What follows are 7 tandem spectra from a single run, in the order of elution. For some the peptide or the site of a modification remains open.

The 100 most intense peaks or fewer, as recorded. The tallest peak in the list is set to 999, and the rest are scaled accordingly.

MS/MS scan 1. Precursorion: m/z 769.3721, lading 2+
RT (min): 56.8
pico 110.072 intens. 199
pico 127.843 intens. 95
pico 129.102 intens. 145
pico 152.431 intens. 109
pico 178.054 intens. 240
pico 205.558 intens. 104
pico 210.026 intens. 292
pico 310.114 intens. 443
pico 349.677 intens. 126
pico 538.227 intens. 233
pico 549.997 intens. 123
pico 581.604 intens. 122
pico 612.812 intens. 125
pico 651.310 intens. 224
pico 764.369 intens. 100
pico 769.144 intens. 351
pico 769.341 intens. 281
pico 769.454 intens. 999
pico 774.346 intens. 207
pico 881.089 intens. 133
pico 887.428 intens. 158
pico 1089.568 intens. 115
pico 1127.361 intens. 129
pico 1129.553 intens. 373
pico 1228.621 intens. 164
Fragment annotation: 774.346 is y7 | 887.428 is y8 | 1129.553 is y10 | 1228.621 is y11 | 310.114 is b3 | 538.227 is b5 | 651.310 is b6 | 110.072 is immonium H
Sequences that fit:
  N(deam)GHVEIIANDQGNR 0.85
Intensity explained: 36%

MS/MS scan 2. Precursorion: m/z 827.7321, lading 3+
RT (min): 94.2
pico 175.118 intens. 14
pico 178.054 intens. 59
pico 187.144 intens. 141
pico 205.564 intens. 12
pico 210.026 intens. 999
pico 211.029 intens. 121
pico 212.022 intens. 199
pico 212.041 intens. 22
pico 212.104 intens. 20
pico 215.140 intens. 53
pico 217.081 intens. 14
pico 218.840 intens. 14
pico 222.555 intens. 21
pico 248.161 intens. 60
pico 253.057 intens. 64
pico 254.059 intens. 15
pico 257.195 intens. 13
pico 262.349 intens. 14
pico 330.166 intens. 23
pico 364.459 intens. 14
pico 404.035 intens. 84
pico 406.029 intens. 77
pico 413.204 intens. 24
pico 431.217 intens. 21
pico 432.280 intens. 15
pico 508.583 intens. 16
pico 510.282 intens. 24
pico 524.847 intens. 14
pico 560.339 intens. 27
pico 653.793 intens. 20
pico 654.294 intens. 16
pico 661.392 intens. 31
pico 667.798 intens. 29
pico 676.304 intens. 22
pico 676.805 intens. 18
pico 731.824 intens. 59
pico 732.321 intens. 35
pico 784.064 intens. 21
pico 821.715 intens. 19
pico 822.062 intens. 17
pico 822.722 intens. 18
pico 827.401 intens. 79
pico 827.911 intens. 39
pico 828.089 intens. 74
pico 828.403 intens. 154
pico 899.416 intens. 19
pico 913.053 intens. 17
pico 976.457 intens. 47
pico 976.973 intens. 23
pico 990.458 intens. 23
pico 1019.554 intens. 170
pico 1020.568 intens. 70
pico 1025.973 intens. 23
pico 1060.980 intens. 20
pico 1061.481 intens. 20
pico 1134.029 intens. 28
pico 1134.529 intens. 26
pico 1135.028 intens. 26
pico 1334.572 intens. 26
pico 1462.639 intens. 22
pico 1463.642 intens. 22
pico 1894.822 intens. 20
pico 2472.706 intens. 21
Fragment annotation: 248.161 is y2 | 432.280 is y4 | 560.339 is y6 | 661.392 is y7 | 1019.554 is y10 | 510.282 is y10 2+ | 976.457 is y17 2+ | 1025.973 is y18 2+ | 1134.029 is y20 2+ | 215.140 is b2 | 330.166 is b3 | 431.217 is b4 | 1334.572 is b11 | 667.798 is b11 2+ | 1462.639 is b12 | 731.824 is b12 2+ | 1060.980 is b19 2+ | 899.416 is y16-NH3 2+ | 413.204 is b4-H2O | 187.144 is a2 | 821.715 is parent-H2O 3+ | 822.062 is parent-NH3 3+ | 732.321 is b12 2+ M+1 | 1061.481 is b19 2+ M+1 | 1134.529 is y20 2+ M+1 | 1135.028 is y20 2+ M+2 | 1463.642 is b12 M+1
Sequences that fit:
  TLDTVHHDDFH(ox)QPNFTGAAITK 0.25
  TLDTVH(ox)HDDFHQPNFTGAAITK 0.25
  TLDTVHH(ox)DDFHQPNFTGAAITK 0.25

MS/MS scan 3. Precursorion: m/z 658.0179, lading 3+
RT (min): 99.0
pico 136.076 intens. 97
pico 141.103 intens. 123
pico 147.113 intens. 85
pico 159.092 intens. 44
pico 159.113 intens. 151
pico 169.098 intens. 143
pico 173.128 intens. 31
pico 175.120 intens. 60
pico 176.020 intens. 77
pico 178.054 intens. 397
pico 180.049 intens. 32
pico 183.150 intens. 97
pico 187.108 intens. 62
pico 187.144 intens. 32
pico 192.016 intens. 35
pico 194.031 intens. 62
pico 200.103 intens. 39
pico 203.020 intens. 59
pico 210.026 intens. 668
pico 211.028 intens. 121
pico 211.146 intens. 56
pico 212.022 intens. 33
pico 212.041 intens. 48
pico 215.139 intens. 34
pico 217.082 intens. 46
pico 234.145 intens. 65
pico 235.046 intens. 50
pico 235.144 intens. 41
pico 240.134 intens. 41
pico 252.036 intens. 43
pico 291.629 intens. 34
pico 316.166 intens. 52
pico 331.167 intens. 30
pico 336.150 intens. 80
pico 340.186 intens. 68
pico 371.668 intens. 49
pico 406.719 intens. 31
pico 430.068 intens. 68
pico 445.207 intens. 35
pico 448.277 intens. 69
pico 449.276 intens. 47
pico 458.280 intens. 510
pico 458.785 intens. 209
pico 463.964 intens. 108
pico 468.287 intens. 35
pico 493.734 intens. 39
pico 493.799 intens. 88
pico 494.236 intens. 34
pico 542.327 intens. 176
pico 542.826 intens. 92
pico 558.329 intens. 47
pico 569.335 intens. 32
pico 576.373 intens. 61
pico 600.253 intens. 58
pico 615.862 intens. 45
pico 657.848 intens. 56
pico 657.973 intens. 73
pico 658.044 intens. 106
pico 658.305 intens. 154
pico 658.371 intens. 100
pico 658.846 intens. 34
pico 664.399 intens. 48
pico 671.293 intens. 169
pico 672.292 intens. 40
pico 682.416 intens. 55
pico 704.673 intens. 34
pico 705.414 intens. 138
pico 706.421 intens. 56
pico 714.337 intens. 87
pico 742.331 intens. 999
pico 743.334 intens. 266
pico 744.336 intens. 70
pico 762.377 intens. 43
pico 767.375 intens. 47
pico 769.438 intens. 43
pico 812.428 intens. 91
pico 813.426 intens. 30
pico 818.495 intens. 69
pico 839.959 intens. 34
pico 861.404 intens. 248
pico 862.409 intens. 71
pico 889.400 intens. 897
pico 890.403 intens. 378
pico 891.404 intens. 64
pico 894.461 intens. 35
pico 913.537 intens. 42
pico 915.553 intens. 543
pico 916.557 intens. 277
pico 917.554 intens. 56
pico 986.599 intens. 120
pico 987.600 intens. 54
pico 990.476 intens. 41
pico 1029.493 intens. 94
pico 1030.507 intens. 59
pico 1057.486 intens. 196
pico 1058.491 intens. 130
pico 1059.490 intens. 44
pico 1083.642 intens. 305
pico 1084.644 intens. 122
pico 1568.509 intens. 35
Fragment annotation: 147.113 is y1 | 234.145 is y2 | 448.277 is y4 | 576.373 is y5 | 705.414 is y6 | 818.495 is y7 | 915.553 is y8 | 458.280 is y8 2+ | 986.599 is y9 | 493.799 is y9 2+ | 1083.642 is y10 | 542.327 is y10 2+ | 615.862 is y11 2+ | 600.253 is b5 | 671.293 is b6 | 336.150 is b6 2+ | 742.331 is b7 | 371.668 is b7 2+ | 889.400 is b8 | 445.207 is b8 2+ | 493.734 is b9 2+ | 1057.486 is b10 | 291.629 is b5-H2O 2+ | 714.337 is a7 | 861.404 is a8 | 1029.493 is a10 | 141.103 is internal-PA-CO | 169.098 is internal-PA | 183.150 is internal-PI-CO | 187.144 is internal-TI-CO | 211.146 is internal-PI | 215.139 is internal-TI | 316.166 is internal-AFP | 340.186 is internal-PIE | 682.416 is internal-PIEKTI | 458.785 is y8 2+ M+1 | 494.236 is b9 2+ M+1 | 542.826 is y10 2+ M+1 | 672.292 is b6 M+1 | 706.421 is y6 M+1 | 743.334 is b7 M+1 | 744.336 is b7 M+2 | 862.409 is a8 M+1 | 890.403 is b8 M+1 | 891.404 is b8 M+2 | 916.557 is y8 M+1 | 917.554 is y8 M+2 | 987.600 is y9 M+1 | 1058.491 is b10 M+1 | 1059.490 is b10 M+2 | 1084.644 is y10 M+1
Sequences that fit:
  C(cam)RVN(-nh3)SAAFPAPIEKTISK 0.70

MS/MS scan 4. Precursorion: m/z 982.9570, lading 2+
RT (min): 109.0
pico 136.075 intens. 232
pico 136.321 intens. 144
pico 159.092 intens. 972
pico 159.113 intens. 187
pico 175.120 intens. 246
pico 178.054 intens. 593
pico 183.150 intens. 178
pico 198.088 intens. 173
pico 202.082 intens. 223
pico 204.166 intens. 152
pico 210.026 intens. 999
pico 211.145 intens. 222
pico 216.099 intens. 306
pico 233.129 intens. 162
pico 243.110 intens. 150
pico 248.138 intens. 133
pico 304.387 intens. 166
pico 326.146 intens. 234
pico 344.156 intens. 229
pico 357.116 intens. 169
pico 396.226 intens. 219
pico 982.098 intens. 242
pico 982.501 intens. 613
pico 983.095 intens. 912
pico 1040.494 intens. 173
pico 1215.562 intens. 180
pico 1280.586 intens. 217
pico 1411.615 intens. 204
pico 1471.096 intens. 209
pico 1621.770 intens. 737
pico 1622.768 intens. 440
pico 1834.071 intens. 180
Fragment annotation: 1280.586 is y11 | 1411.615 is y12 | 1621.770 is y14 | 216.099 is b2 | 344.156 is b3 | 198.088 is b2-H2O | 326.146 is b3-H2O | 136.075 is immonium Y | 1622.768 is y14 M+1
Sequences that fit:
  NTQPIMNTN(deam)GSYFVYSK 0.65
  NTQPIMN(deam)TNGSYFVYSK 0.20

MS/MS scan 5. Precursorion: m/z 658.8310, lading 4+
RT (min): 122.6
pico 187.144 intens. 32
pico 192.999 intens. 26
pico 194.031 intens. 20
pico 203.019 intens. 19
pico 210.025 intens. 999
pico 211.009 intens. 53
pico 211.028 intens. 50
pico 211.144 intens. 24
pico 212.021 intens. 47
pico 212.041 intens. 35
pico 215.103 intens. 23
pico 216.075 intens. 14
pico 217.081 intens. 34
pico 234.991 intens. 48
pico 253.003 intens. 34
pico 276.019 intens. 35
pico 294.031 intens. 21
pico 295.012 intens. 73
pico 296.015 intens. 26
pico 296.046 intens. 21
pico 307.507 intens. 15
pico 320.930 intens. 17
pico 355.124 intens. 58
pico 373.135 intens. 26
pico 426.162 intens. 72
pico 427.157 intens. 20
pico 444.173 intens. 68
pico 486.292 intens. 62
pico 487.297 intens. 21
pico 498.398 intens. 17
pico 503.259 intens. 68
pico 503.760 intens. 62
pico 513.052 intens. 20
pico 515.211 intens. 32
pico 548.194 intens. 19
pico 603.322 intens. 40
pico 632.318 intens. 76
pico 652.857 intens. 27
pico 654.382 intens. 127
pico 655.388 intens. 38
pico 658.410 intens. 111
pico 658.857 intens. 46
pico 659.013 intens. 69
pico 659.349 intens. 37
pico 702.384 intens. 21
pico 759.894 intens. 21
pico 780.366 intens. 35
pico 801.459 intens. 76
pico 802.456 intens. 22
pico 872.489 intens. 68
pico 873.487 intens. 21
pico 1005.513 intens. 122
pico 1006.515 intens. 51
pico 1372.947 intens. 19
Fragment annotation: 780.366 is y6 | 1005.513 is y8 | 503.259 is y8 2+ | 603.322 is y10 2+ | 652.857 is y11 2+ | 702.384 is y12 2+ | 759.894 is y13 2+ | 217.081 is b2 | 215.103 is b4-NH3 2+ | 503.760 is y8 2+ M+1 | 1006.515 is y8 M+1
Sequences that fit:
  TDKTYPAGFMDVVSIPKTNENFR at M+2 0.90
Intensity explained: 16%

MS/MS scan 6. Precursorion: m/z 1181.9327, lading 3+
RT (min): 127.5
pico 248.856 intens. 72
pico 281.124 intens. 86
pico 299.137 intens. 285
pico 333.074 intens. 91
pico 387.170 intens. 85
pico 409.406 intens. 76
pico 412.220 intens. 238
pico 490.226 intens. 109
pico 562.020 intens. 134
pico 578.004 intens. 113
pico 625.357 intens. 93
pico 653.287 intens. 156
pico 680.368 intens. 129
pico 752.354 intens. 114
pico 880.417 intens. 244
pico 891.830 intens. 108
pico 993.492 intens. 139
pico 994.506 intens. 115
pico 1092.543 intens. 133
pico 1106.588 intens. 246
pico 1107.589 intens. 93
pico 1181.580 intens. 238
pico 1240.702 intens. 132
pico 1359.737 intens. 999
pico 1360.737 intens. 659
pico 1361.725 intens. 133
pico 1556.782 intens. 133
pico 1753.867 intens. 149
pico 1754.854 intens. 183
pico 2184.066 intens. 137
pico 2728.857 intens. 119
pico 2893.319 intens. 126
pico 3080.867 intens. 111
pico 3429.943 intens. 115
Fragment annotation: 490.226 is y4 | 653.287 is y5 | 752.354 is y6 | 880.417 is y7 | 993.492 is y8 | 1106.588 is y9 | 1359.737 is y12 | 680.368 is y12 2+ | 1556.782 is y27 2+ | 1240.702 is b11 | 299.137 is b3-H2O | 412.220 is b4-H2O | 1107.589 is y9 M+1 | 1360.737 is y12 M+1
Sequences that fit:
  NTTIPTKKEQVFSTYSDNQPGVLIQVYEGER at M+2 0.85
Intensity explained: 60%

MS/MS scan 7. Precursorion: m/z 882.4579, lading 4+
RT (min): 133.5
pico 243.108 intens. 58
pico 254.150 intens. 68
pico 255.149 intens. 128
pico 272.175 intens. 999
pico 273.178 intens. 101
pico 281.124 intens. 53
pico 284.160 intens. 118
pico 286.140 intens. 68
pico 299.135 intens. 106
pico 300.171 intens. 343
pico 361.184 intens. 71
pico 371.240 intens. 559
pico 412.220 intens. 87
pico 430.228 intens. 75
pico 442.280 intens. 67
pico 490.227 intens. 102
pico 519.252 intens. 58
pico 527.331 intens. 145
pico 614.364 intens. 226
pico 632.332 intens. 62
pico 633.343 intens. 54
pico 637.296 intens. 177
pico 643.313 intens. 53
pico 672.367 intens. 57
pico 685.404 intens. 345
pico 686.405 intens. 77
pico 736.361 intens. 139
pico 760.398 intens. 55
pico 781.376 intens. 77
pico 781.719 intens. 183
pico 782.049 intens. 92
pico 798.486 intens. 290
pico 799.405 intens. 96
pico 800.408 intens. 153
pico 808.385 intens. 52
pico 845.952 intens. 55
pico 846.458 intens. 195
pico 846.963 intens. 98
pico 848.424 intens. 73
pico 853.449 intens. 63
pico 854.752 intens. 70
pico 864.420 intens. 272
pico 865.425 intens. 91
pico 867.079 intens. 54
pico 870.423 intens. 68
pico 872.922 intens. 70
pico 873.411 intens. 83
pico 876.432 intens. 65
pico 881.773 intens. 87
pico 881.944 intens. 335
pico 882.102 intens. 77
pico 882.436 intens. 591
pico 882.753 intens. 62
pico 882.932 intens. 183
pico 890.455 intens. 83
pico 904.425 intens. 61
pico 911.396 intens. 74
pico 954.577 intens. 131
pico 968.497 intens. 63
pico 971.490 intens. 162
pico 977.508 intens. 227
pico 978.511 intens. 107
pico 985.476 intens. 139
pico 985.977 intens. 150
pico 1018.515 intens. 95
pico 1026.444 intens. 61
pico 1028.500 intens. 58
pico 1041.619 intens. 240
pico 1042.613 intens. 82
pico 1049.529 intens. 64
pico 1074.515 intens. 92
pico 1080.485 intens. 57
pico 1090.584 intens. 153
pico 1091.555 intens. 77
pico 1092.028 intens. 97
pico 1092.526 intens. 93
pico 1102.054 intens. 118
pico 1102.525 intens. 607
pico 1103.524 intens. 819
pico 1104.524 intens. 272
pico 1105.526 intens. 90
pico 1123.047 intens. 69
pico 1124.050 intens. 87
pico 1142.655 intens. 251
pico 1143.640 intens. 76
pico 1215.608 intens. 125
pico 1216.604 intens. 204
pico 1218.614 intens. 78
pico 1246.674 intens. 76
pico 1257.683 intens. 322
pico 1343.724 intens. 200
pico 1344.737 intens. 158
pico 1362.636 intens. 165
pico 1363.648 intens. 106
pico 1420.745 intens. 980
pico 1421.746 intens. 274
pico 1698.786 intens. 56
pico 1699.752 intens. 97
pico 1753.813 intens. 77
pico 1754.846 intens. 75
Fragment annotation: 361.184 is y3 | 490.227 is y4 | 637.296 is y5 | 736.361 is y6 | 864.420 is y7 | 977.508 is y8 | 1090.584 is y9 | 1246.674 is y11 | 1343.724 is y12 | 672.367 is y12 2+ | 430.228 is b4 | 1092.028 is b19 2+ | 1218.614 is b22 2+ | 299.135 is b3-H2O | 412.220 is b4-H2O | 865.425 is y7 M+1 | 978.511 is y8 M+1 | 1092.526 is b19 2+ M+1 | 1344.737 is y12 M+1
Sequences that fit:
  NTTIPTKKEQVFSTYSDNQPGVLIQVFEGER at M+1 0.85
Intensity explained: 15%

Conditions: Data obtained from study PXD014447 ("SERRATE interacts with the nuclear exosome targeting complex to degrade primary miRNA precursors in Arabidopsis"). Sample species: Arabidopsis thaliana. Co-immunoprecipitation with tagged NEXT complex subunits (ZCCHC8A, ZCCHC8B, RBM7) and SERRATE from Arabidopsis flowers was used to identify interaction partners, compared with control IPs in wild-type Col-0. The study tests whether SERRATE recruits the nuclear exosome targeting complex to degrade primary miRNA precursors. Protein cleavage by trypsin. Instrument | Q Exactive.